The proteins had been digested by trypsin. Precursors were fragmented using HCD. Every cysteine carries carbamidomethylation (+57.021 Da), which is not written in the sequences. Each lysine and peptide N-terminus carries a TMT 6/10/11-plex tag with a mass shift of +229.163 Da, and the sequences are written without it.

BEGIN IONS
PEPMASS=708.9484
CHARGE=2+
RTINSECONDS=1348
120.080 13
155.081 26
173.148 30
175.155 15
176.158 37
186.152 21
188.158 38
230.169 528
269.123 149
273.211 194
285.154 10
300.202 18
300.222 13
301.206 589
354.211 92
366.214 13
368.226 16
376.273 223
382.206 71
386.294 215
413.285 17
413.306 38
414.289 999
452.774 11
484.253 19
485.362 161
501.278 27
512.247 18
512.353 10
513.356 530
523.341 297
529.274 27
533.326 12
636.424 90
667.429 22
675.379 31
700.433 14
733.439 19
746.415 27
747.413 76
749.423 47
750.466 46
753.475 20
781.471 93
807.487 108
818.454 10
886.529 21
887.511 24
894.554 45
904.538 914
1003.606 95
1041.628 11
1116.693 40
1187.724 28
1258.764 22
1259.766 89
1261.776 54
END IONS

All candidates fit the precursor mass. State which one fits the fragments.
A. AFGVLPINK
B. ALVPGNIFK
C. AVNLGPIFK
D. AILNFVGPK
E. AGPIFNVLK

Candidate B.

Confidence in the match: very high
Assigned peaks:
- immonium F, 120.080
- int PG, 155.081
- whole tag, 230.169
- int PGN, 269.123
- a1, 273.211
- int GNI, 285.154
- b1, 301.206
- y1, 376.273
- int PGNI, 382.206
- a2, 386.294
- b2, 414.289
- y6^2+, 452.774
- a3, 485.362
- b3, 513.356
- y2, 523.341
- int PGNIF, 529.274
- y3, 636.424
- b5, 667.429
- p-NH3^2+, 700.433
- y4-NH3, 733.439
- y4, 750.466
- a6, 753.475
- b6, 781.471
- y5, 807.487
- y6-NH3, 887.511
- b7, 894.554
- y6, 904.538
- y7, 1003.606
- b8, 1041.628
- y8, 1116.693